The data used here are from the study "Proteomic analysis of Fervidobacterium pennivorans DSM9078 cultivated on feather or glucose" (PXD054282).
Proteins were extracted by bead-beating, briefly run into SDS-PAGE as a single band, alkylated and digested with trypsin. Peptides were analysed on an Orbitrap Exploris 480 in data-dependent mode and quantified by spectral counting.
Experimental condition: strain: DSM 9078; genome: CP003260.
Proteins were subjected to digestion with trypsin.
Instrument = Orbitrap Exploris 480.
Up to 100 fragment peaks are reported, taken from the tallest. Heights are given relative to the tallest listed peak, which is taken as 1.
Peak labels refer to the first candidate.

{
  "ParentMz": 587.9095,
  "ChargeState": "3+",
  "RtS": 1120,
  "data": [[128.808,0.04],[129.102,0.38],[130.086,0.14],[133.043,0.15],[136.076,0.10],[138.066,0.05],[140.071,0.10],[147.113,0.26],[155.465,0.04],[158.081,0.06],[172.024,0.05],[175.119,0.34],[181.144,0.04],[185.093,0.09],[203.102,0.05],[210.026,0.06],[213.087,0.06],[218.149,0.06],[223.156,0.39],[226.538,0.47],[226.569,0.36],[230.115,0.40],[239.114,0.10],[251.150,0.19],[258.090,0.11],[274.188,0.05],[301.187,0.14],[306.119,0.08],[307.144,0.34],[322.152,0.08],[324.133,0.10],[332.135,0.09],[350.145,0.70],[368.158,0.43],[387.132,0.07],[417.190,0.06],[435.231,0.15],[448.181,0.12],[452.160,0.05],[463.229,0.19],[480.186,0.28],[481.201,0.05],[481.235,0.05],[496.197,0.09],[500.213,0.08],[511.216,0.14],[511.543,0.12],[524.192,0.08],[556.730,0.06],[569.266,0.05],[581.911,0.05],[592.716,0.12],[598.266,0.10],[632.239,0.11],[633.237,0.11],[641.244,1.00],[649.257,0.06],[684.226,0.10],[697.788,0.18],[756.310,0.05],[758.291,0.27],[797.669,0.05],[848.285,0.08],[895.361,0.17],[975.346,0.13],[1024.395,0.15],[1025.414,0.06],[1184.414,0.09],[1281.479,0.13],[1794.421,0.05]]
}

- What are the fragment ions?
  147.113  y1 +K
307.144  y2 +C(cam)
598.266  y4 +YQ
758.291  y5 +C(cam)
895.361  y6 +H
448.181  y6(2+)
1024.395  y7 +E
1184.414  y8 +C(cam)
592.716  y8(2+)
1281.479  y9 +P
641.244  y9(2+)
697.788  y10(2+) +I
511.216  y11(3+) +H
368.158  b3 +ETH
481.235  b4 +I
129.102  y1-18
130.086  y1-17
417.190  y3-18
632.239  y9-18(2+)
213.087  b2-18
350.145  b3-18
463.229  b4-18
203.102  a2
581.911  precursor-18(3+)
223.156  internal HI-28
239.114  internal TH
251.150  internal HI
258.090  internal PC(cam)
387.132  internal PC(cam)E
452.160  internal C(cam)YQ
500.213  internal IPC(cam)E
524.192  internal PC(cam)EH
684.226  internal PC(cam)EHC(cam)
133.043  C(cam) immonium
136.076  Y immonium

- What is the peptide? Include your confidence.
  ETHIPC(cam)EHC(cam)YQC(cam)K (confidence 99%)